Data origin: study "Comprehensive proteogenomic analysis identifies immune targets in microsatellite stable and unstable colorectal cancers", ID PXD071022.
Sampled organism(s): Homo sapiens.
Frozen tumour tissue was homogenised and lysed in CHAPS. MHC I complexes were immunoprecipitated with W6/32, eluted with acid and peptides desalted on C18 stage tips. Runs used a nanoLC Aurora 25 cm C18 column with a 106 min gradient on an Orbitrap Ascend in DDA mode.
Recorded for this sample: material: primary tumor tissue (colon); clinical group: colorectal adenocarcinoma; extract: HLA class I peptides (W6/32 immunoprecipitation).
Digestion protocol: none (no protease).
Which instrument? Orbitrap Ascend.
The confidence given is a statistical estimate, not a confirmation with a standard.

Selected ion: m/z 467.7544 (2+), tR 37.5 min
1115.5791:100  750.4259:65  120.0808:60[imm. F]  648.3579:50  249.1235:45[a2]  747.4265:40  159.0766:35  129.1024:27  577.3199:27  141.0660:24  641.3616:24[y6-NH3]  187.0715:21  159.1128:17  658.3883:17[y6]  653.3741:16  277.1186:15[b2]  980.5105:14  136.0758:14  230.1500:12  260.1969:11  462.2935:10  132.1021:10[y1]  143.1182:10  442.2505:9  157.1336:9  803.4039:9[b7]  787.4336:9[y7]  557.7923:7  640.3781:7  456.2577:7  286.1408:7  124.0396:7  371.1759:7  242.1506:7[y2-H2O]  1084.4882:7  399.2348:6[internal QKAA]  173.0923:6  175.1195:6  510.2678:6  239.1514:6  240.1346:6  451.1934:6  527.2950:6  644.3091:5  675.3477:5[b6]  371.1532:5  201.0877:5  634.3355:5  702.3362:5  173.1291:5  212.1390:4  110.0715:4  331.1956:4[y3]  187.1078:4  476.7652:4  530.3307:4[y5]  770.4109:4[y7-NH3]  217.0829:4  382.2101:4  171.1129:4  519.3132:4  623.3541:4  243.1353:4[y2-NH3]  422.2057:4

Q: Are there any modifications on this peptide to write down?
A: No, none to report.

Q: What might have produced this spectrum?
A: FEQKAAQL [confident]

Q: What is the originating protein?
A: Early endosome antigen 1 (EEA1, Q15075), residues 161 to 168.

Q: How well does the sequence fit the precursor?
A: Since the calculated m/z is 467.7533, the error works out to +2.4 ppm.

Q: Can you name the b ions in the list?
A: b2, b6 and b7.